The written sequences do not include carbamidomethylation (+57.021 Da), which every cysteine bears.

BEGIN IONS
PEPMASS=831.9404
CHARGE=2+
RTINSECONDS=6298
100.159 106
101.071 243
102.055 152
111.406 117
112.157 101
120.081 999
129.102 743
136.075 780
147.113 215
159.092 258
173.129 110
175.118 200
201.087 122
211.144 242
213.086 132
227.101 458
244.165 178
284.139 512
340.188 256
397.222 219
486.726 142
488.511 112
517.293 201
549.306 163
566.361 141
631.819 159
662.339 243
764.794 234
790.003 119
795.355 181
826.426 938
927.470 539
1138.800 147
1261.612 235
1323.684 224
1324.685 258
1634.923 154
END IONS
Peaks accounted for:
mz,ion
147.11,y1
517.29,y4
826.43,y7
927.47,y8
1323.68,y11
662.34,y11++
211.14,b2
340.19,b3
129.10,y1-H2O
397.22,internal PWI
101.07,imm(Q)
102.06,imm(E)
159.09,imm(W)
1324.69,y11 iso1
Putative peptide: IPEPWITPPDLQEK (fairly high, 90%)
Modified residues: none | Monoisotopic mass: 1661.8665 Da | Precursor error: -0.1 ppm | Cleavages seen: 6 of 13 | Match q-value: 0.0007

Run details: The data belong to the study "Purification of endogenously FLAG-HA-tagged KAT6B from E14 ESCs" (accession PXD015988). Biological source: Mus musculus. Proteolysis: trypsin. Which instrument and fragmentation? Orbitrap Fusion Lumos and HCD.